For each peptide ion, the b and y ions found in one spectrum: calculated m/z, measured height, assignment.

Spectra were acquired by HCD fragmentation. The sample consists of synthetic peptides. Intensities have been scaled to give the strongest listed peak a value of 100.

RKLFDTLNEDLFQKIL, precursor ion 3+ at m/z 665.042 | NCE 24
132.10:38 [y1+]  187.14:4 [y3++]  245.19:59 [y2+]  324.71:9 [y5++]  330.70:7 [b5++]  373.28:47 [y3+]
437.76:31 [b7++]  494.78:25 [b8++]  501.34:25 [y4+]  503.28:5 [y8++]  559.30:45 [b9++]  560.31:18 [y9++]
616.82:100 [b10++]  648.41:59 [y5+]  660.38:17 [b5+]  673.36:71 [b11++]  746.89:43 [b12++]  761.49:23 [y6+]
810.92:98 [b13++]  874.51:35 [b7+]  874.97:98 [b14++]  876.52:38 [y7+]  931.51:37 [b15++]  988.56:16 [b8+]
1005.56:26 [y8+]  1119.60:34 [y9+]  1232.63:9 [b10+]  1345.71:6 [b11+]

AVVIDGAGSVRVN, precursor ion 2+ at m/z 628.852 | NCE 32
133.06:4 [y1+]  171.11:76 [b2+]  232.13:2 [y2+]  270.18:77 [b3+]  351.70:1 [y7++]  383.27:4 [b4+]
388.23:8 [y3+]  487.30:6 [y4+]  494.26:2 [y10++]  498.29:2 [b5+]  543.80:1 [y11++]  555.31:1 [b6+]
574.33:9 [y5+]  626.35:1 [b7+]  631.35:45 [y6+]  702.39:13 [y7+]  759.41:71 [y8+]  874.44:100 [y9+]
987.52:51 [y10+]  1025.57:2 [b11+]  1086.59:17 [y11+]

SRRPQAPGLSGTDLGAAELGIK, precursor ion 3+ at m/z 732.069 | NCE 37
147.11:36 [y1+]  260.20:14 [y2+]  317.22:23 [y3+]  400.24:4 [b3+]  425.74:5 [b8++]  430.30:15 [y4+]
482.28:3 [b9++]  525.79:6 [b10++]  662.34:100 [b13++]  696.39:4 [b6+]  718.88:8 [b14++]  747.39:43 [b15++]
758.44:7 [y8+]  782.91:36 [b16++]  818.43:30 [b17++]  882.95:65 [b18++]  939.50:10 [b19++]  968.01:46 [b20++]
1231.65:5 [y13+]

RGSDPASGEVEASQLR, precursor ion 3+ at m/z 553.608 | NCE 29
175.12:10 [y1+]  252.15:1 [y4++]  257.12:7 [b5++]  288.20:10 [y2+]  292.64:5 [b6++]  301.16:1 [b3+]
336.16:3 [b7++]  364.67:1 [b8++]  401.72:5 [y7++]  416.19:45 [b4+]  416.26:9 [y3+]  429.19:15 [b9++]
478.73:7 [b10++]  503.29:36 [y4+]  513.24:12 [b5+]  543.25:4 [b11++]  574.33:70 [y5+]  578.77:2 [b12++]
584.28:38 [b6+]  671.31:22 [b7+]  703.37:100 [y6+]  728.33:31 [b8+]  802.44:37 [y7+]  857.37:89 [b9+]
931.48:7 [y8+]  956.44:15 [b10+]  988.51:9 [y9+]  1075.54:8 [y10+]  1085.49:4 [b11+]